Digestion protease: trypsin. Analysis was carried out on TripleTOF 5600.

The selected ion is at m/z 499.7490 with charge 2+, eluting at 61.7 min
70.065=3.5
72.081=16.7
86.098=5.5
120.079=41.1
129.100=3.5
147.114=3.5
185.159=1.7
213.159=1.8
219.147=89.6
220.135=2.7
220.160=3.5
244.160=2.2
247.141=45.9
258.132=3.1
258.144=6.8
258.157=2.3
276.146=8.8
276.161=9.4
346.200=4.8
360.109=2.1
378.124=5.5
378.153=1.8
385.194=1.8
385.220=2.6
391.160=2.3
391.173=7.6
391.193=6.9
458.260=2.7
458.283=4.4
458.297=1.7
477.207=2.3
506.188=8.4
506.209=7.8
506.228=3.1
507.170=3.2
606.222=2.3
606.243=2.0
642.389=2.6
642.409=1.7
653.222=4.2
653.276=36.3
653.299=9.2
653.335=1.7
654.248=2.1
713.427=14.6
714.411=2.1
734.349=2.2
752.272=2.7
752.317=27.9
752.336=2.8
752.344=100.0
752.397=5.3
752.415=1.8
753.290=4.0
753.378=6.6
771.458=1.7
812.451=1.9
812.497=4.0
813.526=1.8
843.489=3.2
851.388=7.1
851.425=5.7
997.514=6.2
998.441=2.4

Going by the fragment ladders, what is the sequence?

The precursor appears at m/z 499.7490 with charge 2+; its neutral mass is 997.483 Da.

The y ladder begins at 19.018 (water plus a proton) and is read from the C-terminus:
y1 147.114: +128.096 = K
y2 276.161: +129.047 = E
y3 391.173: +115.012 = D
y4 506.209: +115.036 = D
y5 653.276: +147.067 = F
y6 752.344: +99.068 = V
y7 851.425: +99.081 = V
Between the last y ion and the whole peptide (MH+): 147.07 = F

We read the b series from the N-terminus, starting from a proton (1.007):
b2 247.141: +246.134 = possibly F + V (order not shown)
b3 346.200: +99.059 = V

With a calculated mass of 997.476 Da, FVVFDDEK is the matched peptide.

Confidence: 99%
Fragment ions:
y6	752.344
a2	219.147
b2	247.141
imm. F	120.079
y5	653.276
imm. V	72.081
y2	276.161
y4	506.209
y3	391.173
y2-H2O	258.144
y7	851.425
int FDD	378.124
b3	346.200
y1-H2O	129.100
y1	147.114
int FDDE	507.170
y6-H2O	734.349
int DDE	360.109